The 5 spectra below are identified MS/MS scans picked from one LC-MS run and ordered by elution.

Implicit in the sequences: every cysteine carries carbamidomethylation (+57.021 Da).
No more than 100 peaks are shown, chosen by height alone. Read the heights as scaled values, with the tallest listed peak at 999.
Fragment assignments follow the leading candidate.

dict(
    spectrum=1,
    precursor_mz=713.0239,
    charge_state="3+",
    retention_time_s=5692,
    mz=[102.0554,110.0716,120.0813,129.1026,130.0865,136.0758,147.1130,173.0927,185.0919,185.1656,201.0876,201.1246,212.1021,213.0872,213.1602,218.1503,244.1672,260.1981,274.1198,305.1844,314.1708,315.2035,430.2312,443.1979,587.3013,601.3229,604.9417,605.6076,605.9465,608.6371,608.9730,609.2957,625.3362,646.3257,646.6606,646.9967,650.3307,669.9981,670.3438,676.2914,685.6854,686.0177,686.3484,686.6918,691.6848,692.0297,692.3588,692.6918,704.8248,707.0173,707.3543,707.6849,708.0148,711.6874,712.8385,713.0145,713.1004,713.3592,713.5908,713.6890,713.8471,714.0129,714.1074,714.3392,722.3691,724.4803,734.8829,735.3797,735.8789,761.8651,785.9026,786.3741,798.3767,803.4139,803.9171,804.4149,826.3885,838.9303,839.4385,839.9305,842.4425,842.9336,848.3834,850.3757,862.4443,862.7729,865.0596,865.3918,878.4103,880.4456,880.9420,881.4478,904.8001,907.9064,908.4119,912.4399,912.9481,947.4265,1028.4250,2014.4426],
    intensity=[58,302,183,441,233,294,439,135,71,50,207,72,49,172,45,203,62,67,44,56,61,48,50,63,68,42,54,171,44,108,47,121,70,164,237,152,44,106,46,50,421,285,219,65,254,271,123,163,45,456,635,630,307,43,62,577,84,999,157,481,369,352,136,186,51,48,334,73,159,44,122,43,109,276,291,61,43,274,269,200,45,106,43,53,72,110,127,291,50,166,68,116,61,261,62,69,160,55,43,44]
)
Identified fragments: 147.1130: y1 +K, 218.1503: y2 +A, 305.1844: y3 +S, 734.8829: y14^2, 803.4139: y15^2 +H, 838.9303: y16^2 +A, 912.4399: y17^2 +M[Oxidation], 608.6371: y17^3, 646.3257: y18^3 +L, 201.0876: b2 +EA, 314.1708: b3 +L, 129.1026: y1-18, 130.0865: y1-17, 201.1246: y2-17, 880.4456: y17-64^2, 443.1979: b4-18, 878.4103: b9-18, 102.0554: a1, 173.0927: a2, 707.0173: precursor-18^3, 110.0716: immonium H, 136.0758: immonium Y, 608.9730: y17^3 iso1, 646.6606: y18^3 iso1, 646.9967: y18^3 iso2, 707.3543: precursor-18^3 iso1, 707.6849: precursor-18^3 iso2, 708.0148: precursor-18^3 iso3, 735.3797: y14^2 iso1, 803.9171: y15^2 iso1, 804.4149: y15^2 iso2, 839.4385: y16^2 iso1, 880.9420: y17-64^2 iso1, 881.4478: y17-64^2 iso2
Call: EALM[Oxidation]AHGLGNRVSVMSYSAK
ID confidence: strong
PTMs: oxidation on M4
Protein's organism: Homo sapiens
Residues whose order the peaks leave open: E1-A2, G7-Y17

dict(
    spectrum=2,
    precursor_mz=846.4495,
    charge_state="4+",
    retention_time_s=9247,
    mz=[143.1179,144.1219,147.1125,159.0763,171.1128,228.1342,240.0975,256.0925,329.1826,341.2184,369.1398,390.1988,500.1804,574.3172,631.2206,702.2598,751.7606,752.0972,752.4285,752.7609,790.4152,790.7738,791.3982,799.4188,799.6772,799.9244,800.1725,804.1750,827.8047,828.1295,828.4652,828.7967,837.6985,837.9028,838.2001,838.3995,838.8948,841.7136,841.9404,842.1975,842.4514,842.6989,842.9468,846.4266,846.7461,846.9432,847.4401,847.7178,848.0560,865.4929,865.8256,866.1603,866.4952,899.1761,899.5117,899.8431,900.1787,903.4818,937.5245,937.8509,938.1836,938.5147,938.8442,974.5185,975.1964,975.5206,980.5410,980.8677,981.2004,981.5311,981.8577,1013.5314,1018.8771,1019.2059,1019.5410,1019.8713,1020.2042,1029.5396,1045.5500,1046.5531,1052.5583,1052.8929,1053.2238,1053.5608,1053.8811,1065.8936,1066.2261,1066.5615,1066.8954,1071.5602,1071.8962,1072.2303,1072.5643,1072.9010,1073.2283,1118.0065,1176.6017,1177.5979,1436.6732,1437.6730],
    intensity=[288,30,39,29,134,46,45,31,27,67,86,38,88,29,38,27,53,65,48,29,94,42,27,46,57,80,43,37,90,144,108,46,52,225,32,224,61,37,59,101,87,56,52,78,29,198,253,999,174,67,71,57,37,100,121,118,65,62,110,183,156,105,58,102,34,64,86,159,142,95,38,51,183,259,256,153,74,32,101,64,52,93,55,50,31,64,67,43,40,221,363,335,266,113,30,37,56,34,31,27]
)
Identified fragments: 147.1125: y1 +K, 751.7606: y18^3, 827.8047: y20^3 +ID, 865.4929: y21^3 +I, 899.1761: y22^3 +T, 937.5245: y23^3 +D, 980.5410: y24^3 +E, 1018.8771: y25^3 +D, 1052.5583: y26^3 +T, 1071.5602: y27^3 +G, 171.1128: b2 +GL, 228.1342: b3 +G, 329.1826: b4 +T, 143.1179: a2, 841.9404: precursor-18^4, 842.1975: precursor-17^4, 144.1219: a2 iso1, 752.0972: y18^3 iso1, 752.4285: y18^3 iso2, 752.7609: y18^3 iso3, 842.4514: precursor-17^4 iso1, 842.6989: precursor-17^4 iso2, 842.9468: precursor-17^4 iso3, 865.8256: y21^3 iso1, 866.1603: y21^3 iso2, 866.4952: y21^3 iso3, 899.5117: y22^3 iso1, 899.8431: y22^3 iso2, 900.1787: y22^3 iso3, 937.8509: y23^3 iso1, 938.1836: y23^3 iso2, 938.5147: y23^3 iso3, 980.8677: y24^3 iso1, 981.2004: y24^3 iso2, 981.5311: y24^3 iso3, 1019.2059: y25^3 iso1, 1019.5410: y25^3 iso2, 1019.8713: y25^3 iso3, 1052.8929: y26^3 iso1, 1053.2238: y26^3 iso2, 1053.5608: y26^3 iso3, 1071.8962: y27^3 iso1, 1072.2303: y27^3 iso2, 1072.5643: y27^3 iso3
Call: GLGTDEDTIIDIITHRSNVQRQQIRQTFK
ID confidence: strong
PTMs: none
Protein's organism: Homo sapiens
Residues whose order the peaks leave open: G1-L2, I10-D11, I12-F28

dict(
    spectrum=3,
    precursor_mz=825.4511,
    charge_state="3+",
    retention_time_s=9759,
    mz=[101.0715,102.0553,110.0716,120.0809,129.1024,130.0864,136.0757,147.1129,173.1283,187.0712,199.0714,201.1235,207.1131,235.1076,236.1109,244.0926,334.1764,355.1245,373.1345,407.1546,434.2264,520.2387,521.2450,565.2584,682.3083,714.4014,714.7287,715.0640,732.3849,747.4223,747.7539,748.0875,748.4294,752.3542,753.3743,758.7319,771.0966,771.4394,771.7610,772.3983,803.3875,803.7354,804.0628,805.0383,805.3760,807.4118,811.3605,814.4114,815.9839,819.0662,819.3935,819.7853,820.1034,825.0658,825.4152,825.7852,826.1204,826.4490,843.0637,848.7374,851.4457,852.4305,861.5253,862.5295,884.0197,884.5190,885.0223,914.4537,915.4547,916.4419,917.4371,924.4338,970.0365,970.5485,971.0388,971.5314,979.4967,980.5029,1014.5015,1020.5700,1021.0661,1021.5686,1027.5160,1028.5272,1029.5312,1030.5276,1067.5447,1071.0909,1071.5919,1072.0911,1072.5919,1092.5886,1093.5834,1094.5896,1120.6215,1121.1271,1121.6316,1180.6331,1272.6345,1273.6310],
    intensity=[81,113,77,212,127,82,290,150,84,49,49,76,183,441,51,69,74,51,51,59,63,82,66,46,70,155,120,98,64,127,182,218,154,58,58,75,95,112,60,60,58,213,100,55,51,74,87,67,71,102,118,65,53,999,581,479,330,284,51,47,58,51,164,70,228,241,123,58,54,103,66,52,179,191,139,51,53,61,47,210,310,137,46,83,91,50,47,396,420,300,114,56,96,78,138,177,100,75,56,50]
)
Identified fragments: 861.5253: y7, 884.0197: y15^2, 970.0365: y17^2 +GD, 1020.5700: y18^2 +T, 1071.0909: y19^2 +T, 1120.6215: y20^2 +V, 747.4223: y20^3, 771.0966: y21^3 +A, 235.1076: b2 +YA, 334.1764: b3 +V, 807.4118: b15^2, 207.1131: a2, 819.7853: precursor-17^3, 110.0716: immonium H, 136.0757: immonium Y, 236.1109: b2 iso1, 747.7539: y20^3 iso1, 748.0875: y20^3 iso2, 862.5295: y7 iso1, 884.5190: y15^2 iso1, 885.0223: y15^2 iso2, 1021.0661: y18^2 iso1, 1021.5686: y18^2 iso2, 1071.5919: y19^2 iso1, 1072.0911: y19^2 iso2, 1072.5919: y19^2 iso3, 1121.1271: y20^2 iso1, 1121.6316: y20^2 iso2
Call: YAVTTGDHGIIRTLDLPIYVTR
ID confidence: strong
PTMs: none
Protein's organism: Homo sapiens
Residues whose order the peaks leave open: G6-D7, H8-D15, L16-R22

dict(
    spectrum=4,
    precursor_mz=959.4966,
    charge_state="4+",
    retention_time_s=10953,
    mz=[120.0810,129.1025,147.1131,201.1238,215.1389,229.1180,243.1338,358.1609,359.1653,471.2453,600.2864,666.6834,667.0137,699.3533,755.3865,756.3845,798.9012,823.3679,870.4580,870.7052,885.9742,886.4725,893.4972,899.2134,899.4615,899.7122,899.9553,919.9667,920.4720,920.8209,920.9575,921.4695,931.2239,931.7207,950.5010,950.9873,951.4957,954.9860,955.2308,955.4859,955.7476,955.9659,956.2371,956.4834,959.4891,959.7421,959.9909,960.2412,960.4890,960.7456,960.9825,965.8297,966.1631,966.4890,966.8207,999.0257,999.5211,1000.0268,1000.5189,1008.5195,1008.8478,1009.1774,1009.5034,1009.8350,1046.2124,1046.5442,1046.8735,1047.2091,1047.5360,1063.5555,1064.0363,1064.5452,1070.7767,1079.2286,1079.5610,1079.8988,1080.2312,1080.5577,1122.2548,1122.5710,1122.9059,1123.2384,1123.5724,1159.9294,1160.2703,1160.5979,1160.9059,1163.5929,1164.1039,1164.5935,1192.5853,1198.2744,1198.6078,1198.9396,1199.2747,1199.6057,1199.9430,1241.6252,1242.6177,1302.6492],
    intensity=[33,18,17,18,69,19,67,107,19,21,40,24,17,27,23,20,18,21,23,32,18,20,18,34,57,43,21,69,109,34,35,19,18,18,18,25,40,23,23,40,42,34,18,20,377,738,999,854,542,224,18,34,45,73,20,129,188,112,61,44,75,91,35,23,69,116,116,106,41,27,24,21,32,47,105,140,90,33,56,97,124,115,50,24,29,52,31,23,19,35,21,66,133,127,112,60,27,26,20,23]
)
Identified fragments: 885.9742: y16^2, 950.5010: y17^2 +E, 999.0257: y18^2 +P, 1063.5555: y19^2 +E, 1163.5929: y21^2 +SL, 965.8297: y25^3, 1008.5195: y26^3 +Q, 1046.2124: y27^3 +I, 1079.2286: y28^3 +V, 1122.2548: y29^3 +E, 1159.9294: y30^3 +L, 1198.2744: y31^3 +D, 931.2239: y32^4 +E, 243.1338: b2 +LE, 358.1609: b3 +D, 471.2453: b4 +L, 600.2864: b5 +E, 699.3533: b6 +V, 755.3865: b12^2, 798.9012: b13^2 +S, 919.9667: b15^2 +LE, 215.1389: a2, 954.9860: precursor-18^4, 955.2308: precursor-17^4, 959.4891: precursor^4, 201.1238: internal SL, 229.1180: internal DL, 120.0810: immonium F, 359.1653: b3 iso1, 886.4725: y16^2 iso1, 920.4720: b15^2 iso1, 955.4859: precursor-17^4 iso1, 959.7421: precursor^4 iso1, 959.9909: precursor^4 iso2, 960.2412: precursor^4 iso3, 966.1631: y25^3 iso1, 966.4890: y25^3 iso2, 966.8207: y25^3 iso3, 999.5211: y18^2 iso1, 1000.0268: y18^2 iso2, 1008.8478: y26^3 iso1, 1009.1774: y26^3 iso2, 1009.5034: y26^3 iso3, 1046.5442: y27^3 iso1, 1046.8735: y27^3 iso2, 1047.2091: y27^3 iso3, 1079.5610: y28^3 iso1, 1079.8988: y28^3 iso2, 1080.2312: y28^3 iso3, 1160.2703: y30^3 iso1, 1160.5979: y30^3 iso2, 1164.1039: y21^2 iso1, 1198.6078: y31^3 iso1, 1198.9396: y31^3 iso2, 1199.2747: y31^3 iso3
Call: LEDLEVIQHRFESLEPEMNNQASRVAVVNQIAR
ID confidence: very strong
PTMs: none
Protein's organism: Homo sapiens
Residues whose order the peaks leave open: H9-E12, M18-R33

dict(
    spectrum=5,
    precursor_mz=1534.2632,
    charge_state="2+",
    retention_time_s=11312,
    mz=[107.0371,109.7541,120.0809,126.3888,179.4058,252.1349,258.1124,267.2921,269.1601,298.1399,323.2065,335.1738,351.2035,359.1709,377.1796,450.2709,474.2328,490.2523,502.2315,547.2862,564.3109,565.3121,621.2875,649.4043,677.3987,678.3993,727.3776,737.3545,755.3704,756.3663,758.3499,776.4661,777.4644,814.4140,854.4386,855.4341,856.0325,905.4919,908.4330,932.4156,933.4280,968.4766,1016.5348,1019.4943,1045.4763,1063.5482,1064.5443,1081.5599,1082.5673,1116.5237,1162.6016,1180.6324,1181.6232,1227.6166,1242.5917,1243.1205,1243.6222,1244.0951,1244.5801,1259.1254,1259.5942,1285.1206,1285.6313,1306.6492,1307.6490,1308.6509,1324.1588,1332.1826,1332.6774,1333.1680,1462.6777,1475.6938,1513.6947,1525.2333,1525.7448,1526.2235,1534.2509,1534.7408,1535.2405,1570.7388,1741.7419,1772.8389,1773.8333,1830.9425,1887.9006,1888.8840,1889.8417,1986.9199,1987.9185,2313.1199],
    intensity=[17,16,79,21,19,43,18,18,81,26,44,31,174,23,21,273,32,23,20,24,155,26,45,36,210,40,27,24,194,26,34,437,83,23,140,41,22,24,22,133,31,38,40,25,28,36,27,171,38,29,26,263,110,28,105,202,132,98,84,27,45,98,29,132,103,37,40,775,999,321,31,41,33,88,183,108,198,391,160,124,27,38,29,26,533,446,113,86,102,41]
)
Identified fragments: 490.2523: y4, 621.2875: y5 +M, 758.3499: y6 +H, 932.4156: y8 +SS, 1045.4763: y9 +I, 1116.5237: y10 +A, 1244.5801: y12 +GA, 1570.7388: y16, 1887.9006: y19 +PGY, 1986.9199: y20 +V, 2313.1199: y23 +VNI, 1332.1826: y27^2, 258.1124: b3 +EAG, 502.2315: b5 +FP, 755.3704: b8 +PGV, 854.4386: b9 +V, 968.4766: b10 +N, 1081.5599: b11 +I, 1180.6324: b12 +V, 1772.8389: y18-18, 737.3545: b8-18, 1063.5482: b11-18, 1162.6016: b12-18, 474.2328: a5, 727.3776: a8, 1525.2333: precursor-18^2, 1525.7448: precursor-17^2, 1534.2509: precursor^2, 252.1349: internal PPG, 351.2035: internal PPGV, 450.2709: internal PPGVV, 564.3109: internal PPGVVN, 120.0809: immonium F, 565.3121: internal PPGVVN iso1, 1064.5443: b11-18 iso1, 1082.5673: b11 iso1, 1332.6774: y27^2 iso1, 1333.1680: y27^2 iso2, 1534.7408: precursor^2 iso1, 1535.2405: precursor^2 iso2, 1773.8333: y18-18 iso1, 1987.9185: y20 iso1
Call: EAGFPPGVVNIVPGYGPTAGAAISSHMDIDK
ID confidence: very strong
PTMs: none
Protein's organism: Homo sapiens
Residues whose order the peaks leave open: E1-G3, P6-V8, P13-Y15, G16-A19, G20-A21, D28-K31

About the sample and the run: The sample analysed here came from Homo sapiens. Conditions of this sample: method: Q Exactive, LC-MS/MS. Proteins were proteolysed with trypsin. The peptide ions were fragmented by HCD.